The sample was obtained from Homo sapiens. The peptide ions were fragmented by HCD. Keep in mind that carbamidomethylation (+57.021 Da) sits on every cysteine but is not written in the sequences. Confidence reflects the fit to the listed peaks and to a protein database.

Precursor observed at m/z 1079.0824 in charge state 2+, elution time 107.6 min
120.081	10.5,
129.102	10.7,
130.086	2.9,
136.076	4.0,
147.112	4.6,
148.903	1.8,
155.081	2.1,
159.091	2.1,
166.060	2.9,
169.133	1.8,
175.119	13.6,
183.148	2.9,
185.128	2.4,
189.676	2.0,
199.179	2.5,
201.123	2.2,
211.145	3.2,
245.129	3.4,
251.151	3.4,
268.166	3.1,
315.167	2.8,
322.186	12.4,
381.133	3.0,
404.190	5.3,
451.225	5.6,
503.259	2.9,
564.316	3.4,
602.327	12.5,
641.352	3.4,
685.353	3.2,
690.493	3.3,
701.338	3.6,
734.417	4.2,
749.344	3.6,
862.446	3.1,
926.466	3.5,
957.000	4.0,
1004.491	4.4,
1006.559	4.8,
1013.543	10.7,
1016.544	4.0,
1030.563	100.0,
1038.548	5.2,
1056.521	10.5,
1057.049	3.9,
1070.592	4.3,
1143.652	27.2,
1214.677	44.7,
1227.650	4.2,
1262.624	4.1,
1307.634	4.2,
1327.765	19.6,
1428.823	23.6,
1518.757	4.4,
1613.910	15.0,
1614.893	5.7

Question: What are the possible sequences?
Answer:
#1 GLGSTQGQTIALPAQGLIEFR	high, 99%

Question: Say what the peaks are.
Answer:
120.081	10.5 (F immonium),
129.102	10.7 (?),
130.086	2.9 (?),
136.076	4.0 (?),
147.112	4.6 (?),
148.903	1.8 (?),
155.081	2.1 (?),
159.091	2.1 (?),
166.060	2.9 (?),
169.133	1.8 (?),
175.119	13.6 (y1),
183.148	2.9 (LP-CO internal),
185.128	2.4 (IA internal),
189.676	2.0 (?),
199.179	2.5 (?),
201.123	2.2 (?),
211.145	3.2 (LP internal),
245.129	3.4 (?),
251.151	3.4 (?),
268.166	3.1 (?),
315.167	2.8 (b4),
322.186	12.4 (y2),
381.133	3.0 (?),
404.190	5.3 (?),
451.225	5.6 (y3),
503.259	2.9 (?),
564.316	3.4 (y4),
602.327	12.5 (?),
641.352	3.4 (?),
685.353	3.2 (?),
690.493	3.3 (?),
701.338	3.6 (?),
734.417	4.2 (y6),
749.344	3.6 (?),
862.446	3.1 (?),
926.466	3.5 (b10-NH3),
957.000	4.0 (y18-NH3^2),
1004.491	4.4 (?),
1006.559	4.8 (?),
1013.543	10.7 (y9-NH3),
1016.544	4.0 (?),
1030.563	100.0 (y9),
1038.548	5.2 (?),
1056.521	10.5 (?),
1057.049	3.9 (?),
1070.592	4.3 (precursor-NH3^2),
1143.652	27.2 (y10),
1214.677	44.7 (y11),
1227.650	4.2 (?),
1262.624	4.1 (?),
1307.634	4.2 (?),
1327.765	19.6 (y12),
1428.823	23.6 (y13),
1518.757	4.4 (?),
1613.910	15.0 (y15),
1614.893	5.7 (?)

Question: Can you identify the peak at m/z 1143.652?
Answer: At m/z 1143.652: y10, corresponding to the last 10 residues (LPAQGLIEFR), charge 1+.

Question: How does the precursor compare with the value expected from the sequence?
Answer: Compared with the calculated m/z (1079.0868), the error amounts to -4.0 ppm.